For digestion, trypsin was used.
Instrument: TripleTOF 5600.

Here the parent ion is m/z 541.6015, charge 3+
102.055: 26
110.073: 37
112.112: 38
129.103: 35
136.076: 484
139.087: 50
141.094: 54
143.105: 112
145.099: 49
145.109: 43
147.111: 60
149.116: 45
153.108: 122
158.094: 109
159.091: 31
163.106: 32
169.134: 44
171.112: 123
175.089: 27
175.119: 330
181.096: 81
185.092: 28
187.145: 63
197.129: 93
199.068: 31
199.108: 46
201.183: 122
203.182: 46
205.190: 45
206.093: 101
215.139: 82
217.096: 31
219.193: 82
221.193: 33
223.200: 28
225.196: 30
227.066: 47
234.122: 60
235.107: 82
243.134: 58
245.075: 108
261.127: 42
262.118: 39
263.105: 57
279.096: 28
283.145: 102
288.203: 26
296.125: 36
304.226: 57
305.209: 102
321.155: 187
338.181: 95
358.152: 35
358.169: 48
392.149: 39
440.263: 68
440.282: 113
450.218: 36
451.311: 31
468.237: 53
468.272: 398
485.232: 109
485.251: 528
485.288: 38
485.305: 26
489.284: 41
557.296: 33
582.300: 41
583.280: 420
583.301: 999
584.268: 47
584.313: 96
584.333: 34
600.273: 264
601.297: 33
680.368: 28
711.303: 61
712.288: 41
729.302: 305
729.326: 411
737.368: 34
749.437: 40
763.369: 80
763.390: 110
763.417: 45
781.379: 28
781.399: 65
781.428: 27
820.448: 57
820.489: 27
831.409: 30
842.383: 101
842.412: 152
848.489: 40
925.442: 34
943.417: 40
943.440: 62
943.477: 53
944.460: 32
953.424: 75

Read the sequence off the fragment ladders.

Precursor neutral mass is 1621.783 Da (m/z 541.6015, charge state 3+).

Starting from water plus a proton (19.018), the y series reads from the C-terminus:
y1 175.119: +156.101 = R
y2 338.181: +163.062 = Y
y3 485.251: +147.070 = F
y4 600.273: +115.022 = D
y5 729.326: +129.053 = E
y6 842.412: +113.086 = L/I
y7 943.440: +101.028 = T
What is left from the last y ion to MH+: 679.35 = a gap (residues unknown)

In the b series, reading runs from the N-terminus and begins at a proton (1.007):
b1 468.272: +467.265 = Y with the terminal +304.21
b2 583.301: +115.029 = D
b3 680.368: +97.067 = P
b4 781.399: +101.031 = T

Assigned peptide [+304.2054]-YDPTIEDFYR, theoretical mass 1621.793 Da. The masses do not tell L from I, so that choice is not read from the ladders.

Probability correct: 0.99
Fragment matches:
| m/z | ion |
|---|---|
| 583.301 | b(2) |
| 485.251 | y(3) |
| 136.076 | Y immonium |
| 729.326 | y(5) |
| 468.272 | b(1) |
| 175.119 | y(1) |
| 600.273 | y(4) |
| 321.155 | y(2)-NH3 |
| 842.412 | y(6) |
| 171.112 | int. PT-CO |
| 440.282 | a(1) |
| 763.390 | b(4)-H2O |
| 158.094 | y(1)-NH3 |
| 245.075 | int. ED |
| 338.181 | y(2) |
| 197.129 | int. TI-H2O |
| 215.139 | int. TI |
| 181.096 | int. PT-H2O |
| 781.399 | b(4) |
| 187.145 | int. TI-CO |
| 943.440 | y(7) |
| 711.303 | y(5)-H2O |
| 243.134 | int. IE |
| 227.066 | int. ED-H2O |
| 199.108 | int. PT |
| 712.288 | y(5)-NH3 |
| 925.442 | y(7)-H2O |
| 680.368 | b(3) |
| 102.055 | E immonium |